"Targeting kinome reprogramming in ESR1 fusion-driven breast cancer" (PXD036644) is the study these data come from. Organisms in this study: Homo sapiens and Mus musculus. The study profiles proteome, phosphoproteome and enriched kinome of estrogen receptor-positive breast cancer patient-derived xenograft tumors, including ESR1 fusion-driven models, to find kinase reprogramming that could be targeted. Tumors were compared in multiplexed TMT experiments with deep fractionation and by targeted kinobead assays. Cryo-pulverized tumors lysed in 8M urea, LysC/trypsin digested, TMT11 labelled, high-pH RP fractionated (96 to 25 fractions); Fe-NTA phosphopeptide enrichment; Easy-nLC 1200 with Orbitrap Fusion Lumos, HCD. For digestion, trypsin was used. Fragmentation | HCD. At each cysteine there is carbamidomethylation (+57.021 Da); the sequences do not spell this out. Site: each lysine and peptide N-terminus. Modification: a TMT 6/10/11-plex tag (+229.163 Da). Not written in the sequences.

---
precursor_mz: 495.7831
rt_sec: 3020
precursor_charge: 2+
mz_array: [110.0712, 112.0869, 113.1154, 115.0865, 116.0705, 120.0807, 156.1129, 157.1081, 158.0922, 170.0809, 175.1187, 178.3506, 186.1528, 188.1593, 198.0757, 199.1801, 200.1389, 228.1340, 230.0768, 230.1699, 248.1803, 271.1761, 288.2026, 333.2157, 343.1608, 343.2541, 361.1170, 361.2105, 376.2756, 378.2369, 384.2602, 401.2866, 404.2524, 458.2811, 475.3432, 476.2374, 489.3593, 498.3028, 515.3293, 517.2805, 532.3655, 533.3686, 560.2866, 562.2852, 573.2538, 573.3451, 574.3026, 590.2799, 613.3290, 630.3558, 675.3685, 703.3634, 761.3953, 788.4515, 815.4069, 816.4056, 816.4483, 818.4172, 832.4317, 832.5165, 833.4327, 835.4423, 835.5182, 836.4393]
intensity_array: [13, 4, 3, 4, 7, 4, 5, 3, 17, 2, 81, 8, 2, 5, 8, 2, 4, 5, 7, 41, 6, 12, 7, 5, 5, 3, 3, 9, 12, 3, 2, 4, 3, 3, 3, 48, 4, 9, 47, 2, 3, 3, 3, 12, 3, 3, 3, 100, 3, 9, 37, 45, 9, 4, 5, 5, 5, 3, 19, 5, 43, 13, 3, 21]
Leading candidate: MDGGIIR
Conf.: 0.60
Also possible: none
Observed mass: 989.552 Da
Fragment assignments:
mz,ion
175.1187,y1
288.2026,y2
401.2866,y3
515.3293,y5
630.3558,y6
361.2105,b1
476.2374,b2
590.2799,b4
703.3634,b5
816.4483,b6
157.1081,y1-18
158.0922,y1-17
271.1761,y2-17
384.2602,y3-17
498.3028,y5-17
613.3290,y6-17
333.2157,a1
562.2852,a4
675.3685,a5
788.4515,a6
228.1340,int GGI
230.0768,int DGG
343.1608,int DGGI
112.0869,Imm-R-17
230.1699,cleaved tag